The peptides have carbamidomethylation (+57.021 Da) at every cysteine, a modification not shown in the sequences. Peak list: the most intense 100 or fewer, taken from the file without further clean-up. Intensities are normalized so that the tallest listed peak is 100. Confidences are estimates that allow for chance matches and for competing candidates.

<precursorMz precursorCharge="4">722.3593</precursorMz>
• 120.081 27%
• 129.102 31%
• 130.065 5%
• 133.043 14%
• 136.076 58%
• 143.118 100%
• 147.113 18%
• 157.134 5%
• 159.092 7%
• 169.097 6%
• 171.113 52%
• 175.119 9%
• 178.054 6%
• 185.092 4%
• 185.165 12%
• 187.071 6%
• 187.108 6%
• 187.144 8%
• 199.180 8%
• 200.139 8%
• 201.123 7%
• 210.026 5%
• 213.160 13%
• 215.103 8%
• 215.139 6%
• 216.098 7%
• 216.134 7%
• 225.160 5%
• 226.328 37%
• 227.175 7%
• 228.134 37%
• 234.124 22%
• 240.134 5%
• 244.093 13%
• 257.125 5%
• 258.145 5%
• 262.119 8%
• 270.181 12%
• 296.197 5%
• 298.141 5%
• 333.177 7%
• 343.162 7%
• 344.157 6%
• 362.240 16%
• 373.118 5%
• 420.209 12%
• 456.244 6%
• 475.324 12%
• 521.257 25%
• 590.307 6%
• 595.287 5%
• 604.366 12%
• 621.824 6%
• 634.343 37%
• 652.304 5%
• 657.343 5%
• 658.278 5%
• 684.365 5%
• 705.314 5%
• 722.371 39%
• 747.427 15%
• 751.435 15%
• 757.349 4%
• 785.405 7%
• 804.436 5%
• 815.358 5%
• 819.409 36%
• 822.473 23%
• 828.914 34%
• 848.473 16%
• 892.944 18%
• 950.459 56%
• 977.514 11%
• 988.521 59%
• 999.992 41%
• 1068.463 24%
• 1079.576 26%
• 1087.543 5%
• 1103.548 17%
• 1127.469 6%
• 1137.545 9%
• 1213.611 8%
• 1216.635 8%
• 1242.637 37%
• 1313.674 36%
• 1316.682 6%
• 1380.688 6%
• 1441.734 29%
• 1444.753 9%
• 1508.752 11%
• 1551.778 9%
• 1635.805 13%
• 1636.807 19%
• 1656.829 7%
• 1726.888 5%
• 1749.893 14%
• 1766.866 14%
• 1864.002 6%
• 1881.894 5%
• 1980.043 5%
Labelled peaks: y1 (147.113); y3 (333.177); y4 (420.209); y5 (521.257); y6 (634.343); y7 (747.427); y8 (848.473); y9 (977.514); y10 (1137.545); b2 (262.119); b6 (705.314); b12 (1380.688); b13 (1508.752); b14 (1636.807); b15 (1749.893); y1-H2O (129.102); y2-H2O (258.145); b6-H2O^2 (344.157); a2 (234.124); imm(F) (120.081); imm(C(cam)) (133.043)
Sequences that fit:
1. NFGEEKIPQSHIQQICETILTSGEK (prob. 90%)
Monoisotopic mass: 2885.4229 Da; Precursor error: -5.1 ppm; Intensity explained: 21%; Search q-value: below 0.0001; Protein: Glutathione S-transferase LANCL1 (Lancl1, Q9QX69)

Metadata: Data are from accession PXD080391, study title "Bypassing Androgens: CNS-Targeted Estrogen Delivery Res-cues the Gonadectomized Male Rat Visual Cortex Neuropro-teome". The analysed material came from Rattus norvegicus. Conditions of this sample: strain: Brown Norway; material: visual cortex. The proteins underwent trypsin digestion. Source instrument: Orbitrap Exploris 480.